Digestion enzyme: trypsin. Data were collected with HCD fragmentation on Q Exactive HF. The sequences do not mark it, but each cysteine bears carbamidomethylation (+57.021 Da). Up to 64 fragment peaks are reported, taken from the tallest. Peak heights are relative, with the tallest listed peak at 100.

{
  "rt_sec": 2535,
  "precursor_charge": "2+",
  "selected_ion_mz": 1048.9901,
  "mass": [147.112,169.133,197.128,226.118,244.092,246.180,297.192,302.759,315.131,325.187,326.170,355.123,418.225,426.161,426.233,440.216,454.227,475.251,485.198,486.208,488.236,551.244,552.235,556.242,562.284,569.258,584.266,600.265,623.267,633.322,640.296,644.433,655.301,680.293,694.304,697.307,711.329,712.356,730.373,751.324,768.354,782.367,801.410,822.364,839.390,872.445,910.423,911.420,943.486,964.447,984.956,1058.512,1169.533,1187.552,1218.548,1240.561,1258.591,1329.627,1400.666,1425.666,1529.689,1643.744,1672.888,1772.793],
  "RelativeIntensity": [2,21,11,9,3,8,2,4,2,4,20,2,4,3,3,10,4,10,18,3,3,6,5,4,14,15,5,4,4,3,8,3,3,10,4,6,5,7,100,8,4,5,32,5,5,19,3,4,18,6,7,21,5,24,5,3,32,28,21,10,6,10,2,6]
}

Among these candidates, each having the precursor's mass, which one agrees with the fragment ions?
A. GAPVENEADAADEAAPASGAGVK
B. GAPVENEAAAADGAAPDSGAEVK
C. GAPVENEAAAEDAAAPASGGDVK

C fits best. b and y ions matched to peaks: 14 for A, 18 for B and 26 for C.

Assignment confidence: almost certain
Fragment ions: {"y1": 147.112, "y2": 246.180, "y4": 418.225, "y5": 475.251, "y6": 562.284, "y7": 633.322, "y8": 730.373, "y9": 801.410, "y10": 872.445, "y11": 943.486, "y12": 1058.512, "y13": 1187.552, "y14": 1258.591, "y15": 1329.627, "y16": 1400.666, "y17": 1529.689, "y18": 1643.744, "y19": 1772.793, "y21^2": 984.956, "b3": 226.118, "b4": 325.187, "b5": 454.227, "b7": 697.307, "b8": 768.354, "b9": 839.390, "b10": 910.423, "y8-H2O": 712.356, "y13-H2O": 1169.533, "b6-NH3": 551.244, "b7-NH3": 680.293, "b8-NH3": 751.324, "a4": 297.192, "a5": 426.233, "PV-CO internal": 169.133, "PV internal": 197.128, "EN internal": 244.092, "NEA internal": 315.131, "PVE internal": 326.170, "PVEN internal": 440.216, "PASGGD internal": 485.198, "PVENE internal": 569.258, "PVENEA internal": 640.296}